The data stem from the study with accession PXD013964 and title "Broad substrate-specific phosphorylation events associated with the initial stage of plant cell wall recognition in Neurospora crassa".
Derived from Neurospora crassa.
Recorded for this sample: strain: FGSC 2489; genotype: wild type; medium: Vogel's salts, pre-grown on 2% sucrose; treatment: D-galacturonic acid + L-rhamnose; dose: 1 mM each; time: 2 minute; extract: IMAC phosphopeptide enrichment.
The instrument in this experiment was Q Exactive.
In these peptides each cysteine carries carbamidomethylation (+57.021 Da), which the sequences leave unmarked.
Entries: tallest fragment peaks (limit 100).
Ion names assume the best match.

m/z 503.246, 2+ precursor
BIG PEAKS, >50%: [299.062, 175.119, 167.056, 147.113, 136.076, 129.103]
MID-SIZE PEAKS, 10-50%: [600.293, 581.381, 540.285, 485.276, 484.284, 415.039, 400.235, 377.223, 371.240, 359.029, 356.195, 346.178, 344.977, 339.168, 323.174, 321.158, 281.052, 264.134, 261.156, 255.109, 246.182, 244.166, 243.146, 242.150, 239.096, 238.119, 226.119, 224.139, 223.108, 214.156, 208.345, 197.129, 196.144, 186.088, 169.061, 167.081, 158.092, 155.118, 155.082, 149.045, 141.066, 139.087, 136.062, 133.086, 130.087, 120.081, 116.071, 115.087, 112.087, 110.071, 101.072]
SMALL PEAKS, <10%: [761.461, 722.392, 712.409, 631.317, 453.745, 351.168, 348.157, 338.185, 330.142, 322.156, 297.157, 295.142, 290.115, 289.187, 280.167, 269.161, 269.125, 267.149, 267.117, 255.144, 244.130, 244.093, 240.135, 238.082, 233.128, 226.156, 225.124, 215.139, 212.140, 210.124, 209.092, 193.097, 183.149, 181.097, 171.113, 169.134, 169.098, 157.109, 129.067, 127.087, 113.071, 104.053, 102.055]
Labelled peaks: none
Possible identities: no reliable match